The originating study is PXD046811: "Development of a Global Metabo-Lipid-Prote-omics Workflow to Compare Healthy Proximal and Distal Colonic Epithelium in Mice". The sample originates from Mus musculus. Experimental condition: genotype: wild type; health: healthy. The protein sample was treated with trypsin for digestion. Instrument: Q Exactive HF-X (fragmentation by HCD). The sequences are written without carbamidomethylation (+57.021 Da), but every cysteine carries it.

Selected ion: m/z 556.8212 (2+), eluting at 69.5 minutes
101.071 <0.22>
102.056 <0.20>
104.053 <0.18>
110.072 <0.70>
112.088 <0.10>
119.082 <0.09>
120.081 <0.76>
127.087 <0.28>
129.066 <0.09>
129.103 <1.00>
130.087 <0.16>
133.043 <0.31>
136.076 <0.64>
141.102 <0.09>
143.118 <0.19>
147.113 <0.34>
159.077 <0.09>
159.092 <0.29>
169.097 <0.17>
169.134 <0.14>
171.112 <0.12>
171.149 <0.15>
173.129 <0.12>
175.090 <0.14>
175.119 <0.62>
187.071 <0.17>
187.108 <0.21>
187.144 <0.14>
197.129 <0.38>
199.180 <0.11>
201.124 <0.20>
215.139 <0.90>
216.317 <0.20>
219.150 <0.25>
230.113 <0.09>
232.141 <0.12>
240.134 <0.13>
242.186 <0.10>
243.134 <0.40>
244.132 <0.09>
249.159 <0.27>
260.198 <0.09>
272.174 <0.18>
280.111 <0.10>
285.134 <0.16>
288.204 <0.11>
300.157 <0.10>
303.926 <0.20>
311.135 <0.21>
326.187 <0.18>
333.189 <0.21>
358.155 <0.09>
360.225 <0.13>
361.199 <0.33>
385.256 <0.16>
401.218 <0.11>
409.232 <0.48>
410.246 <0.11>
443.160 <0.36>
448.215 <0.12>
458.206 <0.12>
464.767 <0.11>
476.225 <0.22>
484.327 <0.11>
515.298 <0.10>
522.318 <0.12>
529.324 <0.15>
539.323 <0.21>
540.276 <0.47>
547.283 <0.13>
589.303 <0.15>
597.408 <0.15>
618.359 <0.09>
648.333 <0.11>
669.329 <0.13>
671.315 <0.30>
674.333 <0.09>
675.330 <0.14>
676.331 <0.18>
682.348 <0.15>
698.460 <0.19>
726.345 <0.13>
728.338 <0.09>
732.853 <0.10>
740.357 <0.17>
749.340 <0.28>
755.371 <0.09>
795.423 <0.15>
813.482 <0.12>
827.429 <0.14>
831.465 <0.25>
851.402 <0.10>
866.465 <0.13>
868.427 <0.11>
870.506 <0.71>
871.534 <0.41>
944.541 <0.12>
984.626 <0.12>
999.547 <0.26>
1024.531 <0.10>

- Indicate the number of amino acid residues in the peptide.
  Number of residues: 10.

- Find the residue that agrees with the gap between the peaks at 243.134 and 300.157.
  The spacing of 57.023 matches glycine (G), whose residue mass is 57.021.

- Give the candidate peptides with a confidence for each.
  IEGN(+0.98)TLVIPR
Match confidence: 99%
Alternatives: nothing close

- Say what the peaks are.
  [(215.139, "a2"), (870.506, "y8"), (175.119, "y1"), (243.134, "b2"), (999.547, "y9"), (102.056, "imm. E"), (698.460, "y6"), (272.174, "y2"), (385.256, "y3"), (597.408, "y5"), (813.482, "y7"), (484.327, "y4"), (112.088, "imm. R-NH3"), (300.157, "b3")]

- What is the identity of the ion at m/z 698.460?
  m/z: 698.460 | Ion: y6 | Description: the last 6 residues (TLVIPR), charge 1+

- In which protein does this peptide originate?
  Basement membrane-specific heparan sulfate proteoglycan core protein (Hspg2, Q05793), residues 2579 to 2588.